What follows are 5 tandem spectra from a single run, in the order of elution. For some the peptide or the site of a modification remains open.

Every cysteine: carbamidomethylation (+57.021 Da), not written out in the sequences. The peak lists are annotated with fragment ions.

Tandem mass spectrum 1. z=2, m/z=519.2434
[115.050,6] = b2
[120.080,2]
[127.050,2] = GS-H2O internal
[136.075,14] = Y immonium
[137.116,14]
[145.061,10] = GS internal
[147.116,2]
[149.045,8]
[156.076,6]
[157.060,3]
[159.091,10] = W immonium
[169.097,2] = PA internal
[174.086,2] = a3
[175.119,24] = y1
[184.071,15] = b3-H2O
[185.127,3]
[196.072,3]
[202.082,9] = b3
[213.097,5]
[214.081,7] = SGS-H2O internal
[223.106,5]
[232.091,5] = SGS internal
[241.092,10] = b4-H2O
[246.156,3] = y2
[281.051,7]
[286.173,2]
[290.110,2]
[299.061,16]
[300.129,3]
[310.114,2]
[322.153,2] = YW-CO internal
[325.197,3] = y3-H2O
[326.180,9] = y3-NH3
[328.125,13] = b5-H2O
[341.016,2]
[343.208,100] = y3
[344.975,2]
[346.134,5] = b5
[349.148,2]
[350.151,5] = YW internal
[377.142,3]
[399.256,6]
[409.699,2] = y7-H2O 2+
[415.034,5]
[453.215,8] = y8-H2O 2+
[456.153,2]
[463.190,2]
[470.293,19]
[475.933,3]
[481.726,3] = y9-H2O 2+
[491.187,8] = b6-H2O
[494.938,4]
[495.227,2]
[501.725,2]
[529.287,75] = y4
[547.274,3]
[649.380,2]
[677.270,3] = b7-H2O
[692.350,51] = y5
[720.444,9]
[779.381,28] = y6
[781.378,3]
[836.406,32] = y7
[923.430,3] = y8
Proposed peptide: GGSGSYWPAR
Posterior probability: 99%
Mods: none

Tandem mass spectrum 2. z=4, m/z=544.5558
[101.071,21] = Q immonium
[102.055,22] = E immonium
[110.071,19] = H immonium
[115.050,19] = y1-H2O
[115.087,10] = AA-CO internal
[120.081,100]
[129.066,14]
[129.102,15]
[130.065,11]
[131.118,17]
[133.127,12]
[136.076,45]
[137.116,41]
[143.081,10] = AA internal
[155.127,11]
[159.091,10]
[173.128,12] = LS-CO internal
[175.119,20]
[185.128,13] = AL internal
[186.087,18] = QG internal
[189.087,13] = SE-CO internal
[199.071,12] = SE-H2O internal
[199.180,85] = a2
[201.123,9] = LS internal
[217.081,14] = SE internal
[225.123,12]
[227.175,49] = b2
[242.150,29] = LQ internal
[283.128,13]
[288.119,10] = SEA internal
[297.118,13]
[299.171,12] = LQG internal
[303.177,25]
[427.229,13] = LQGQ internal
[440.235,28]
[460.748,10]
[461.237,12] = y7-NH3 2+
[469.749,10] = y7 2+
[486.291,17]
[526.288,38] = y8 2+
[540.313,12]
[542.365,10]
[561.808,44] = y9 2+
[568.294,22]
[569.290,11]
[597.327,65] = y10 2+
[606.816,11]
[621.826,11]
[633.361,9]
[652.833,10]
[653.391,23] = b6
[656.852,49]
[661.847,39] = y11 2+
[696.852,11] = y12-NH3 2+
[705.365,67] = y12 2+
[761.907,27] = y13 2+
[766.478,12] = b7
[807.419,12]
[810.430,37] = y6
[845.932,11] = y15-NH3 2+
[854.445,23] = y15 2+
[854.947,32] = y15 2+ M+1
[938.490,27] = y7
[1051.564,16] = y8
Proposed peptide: LILQGQLSEAALQKQHQRN
Posterior probability: 99%
Mods: none

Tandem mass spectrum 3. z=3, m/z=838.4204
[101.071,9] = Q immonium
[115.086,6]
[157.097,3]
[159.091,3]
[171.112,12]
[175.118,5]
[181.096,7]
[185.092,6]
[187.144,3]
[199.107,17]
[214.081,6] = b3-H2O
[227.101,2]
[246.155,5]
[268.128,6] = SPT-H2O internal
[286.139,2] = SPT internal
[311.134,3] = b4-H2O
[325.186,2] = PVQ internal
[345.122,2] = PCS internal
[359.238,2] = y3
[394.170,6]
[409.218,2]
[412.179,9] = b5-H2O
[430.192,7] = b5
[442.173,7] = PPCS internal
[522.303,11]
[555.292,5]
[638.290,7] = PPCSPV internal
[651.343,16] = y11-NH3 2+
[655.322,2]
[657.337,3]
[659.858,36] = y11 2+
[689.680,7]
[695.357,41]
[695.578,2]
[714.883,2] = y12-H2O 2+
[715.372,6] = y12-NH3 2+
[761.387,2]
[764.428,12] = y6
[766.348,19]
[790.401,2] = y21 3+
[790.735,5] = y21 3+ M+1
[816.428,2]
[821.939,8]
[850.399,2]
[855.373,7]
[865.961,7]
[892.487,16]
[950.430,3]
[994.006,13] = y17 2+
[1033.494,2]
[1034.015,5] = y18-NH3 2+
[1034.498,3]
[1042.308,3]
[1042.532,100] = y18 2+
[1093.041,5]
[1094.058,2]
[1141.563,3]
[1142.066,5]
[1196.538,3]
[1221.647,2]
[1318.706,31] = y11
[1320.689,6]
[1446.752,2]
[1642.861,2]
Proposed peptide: GSSPTPPCSPVQPSKQ(+0.98)LEYLARI
Posterior probability: 55%

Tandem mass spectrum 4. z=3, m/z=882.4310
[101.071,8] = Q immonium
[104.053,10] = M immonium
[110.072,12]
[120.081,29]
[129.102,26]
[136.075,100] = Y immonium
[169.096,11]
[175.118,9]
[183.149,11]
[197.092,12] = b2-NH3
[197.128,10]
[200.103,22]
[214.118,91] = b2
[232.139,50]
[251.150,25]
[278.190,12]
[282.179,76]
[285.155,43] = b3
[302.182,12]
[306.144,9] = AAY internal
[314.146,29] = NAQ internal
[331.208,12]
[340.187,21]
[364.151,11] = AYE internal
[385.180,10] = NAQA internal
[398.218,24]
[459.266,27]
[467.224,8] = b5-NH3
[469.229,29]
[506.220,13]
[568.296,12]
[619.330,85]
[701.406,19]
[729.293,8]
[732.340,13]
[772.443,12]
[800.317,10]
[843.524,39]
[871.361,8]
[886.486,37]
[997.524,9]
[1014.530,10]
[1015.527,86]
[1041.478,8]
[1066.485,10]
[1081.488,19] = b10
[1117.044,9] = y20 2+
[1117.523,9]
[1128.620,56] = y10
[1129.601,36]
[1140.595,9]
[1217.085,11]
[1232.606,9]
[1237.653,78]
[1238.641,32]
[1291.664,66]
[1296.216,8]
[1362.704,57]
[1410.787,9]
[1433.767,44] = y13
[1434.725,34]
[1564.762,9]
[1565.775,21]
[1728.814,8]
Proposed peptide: VNAQAAAYEYMAAYIENAKQ(+0.98)VGRL
Posterior probability: 45%
Other candidates: VNAQAAAYEYMAAYIEN(+0.98)AKQVGRL 45%
The peaks do not settle the modification site.

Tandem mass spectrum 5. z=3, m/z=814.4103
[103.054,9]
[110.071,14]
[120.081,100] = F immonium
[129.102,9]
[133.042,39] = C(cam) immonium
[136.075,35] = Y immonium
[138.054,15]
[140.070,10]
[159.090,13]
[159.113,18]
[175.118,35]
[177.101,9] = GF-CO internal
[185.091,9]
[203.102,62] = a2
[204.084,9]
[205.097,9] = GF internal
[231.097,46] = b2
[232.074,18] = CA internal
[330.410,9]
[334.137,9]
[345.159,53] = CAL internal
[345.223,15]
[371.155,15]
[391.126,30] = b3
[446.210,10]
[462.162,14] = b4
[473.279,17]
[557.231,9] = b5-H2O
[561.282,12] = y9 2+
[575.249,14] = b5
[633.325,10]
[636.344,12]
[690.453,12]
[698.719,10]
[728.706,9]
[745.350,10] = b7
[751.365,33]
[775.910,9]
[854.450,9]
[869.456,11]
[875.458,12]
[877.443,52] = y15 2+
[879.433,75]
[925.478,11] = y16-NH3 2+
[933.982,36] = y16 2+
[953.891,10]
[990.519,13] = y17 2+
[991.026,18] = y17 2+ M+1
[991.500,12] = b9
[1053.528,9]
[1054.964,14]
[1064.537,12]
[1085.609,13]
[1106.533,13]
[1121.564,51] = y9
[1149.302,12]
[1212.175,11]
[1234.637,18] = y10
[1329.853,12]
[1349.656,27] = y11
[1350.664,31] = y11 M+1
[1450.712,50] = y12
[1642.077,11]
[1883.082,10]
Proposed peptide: TECALLGFVTDLKQDYQAVRN
Posterior probability: 99%
Mods: only the fixed ones

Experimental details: The biological material was derived from Homo sapiens. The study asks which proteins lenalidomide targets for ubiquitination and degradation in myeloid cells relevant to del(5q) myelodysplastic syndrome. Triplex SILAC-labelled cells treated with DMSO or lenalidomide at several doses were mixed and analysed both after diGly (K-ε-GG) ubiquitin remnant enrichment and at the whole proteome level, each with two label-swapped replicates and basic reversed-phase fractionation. Fragmented using HCD.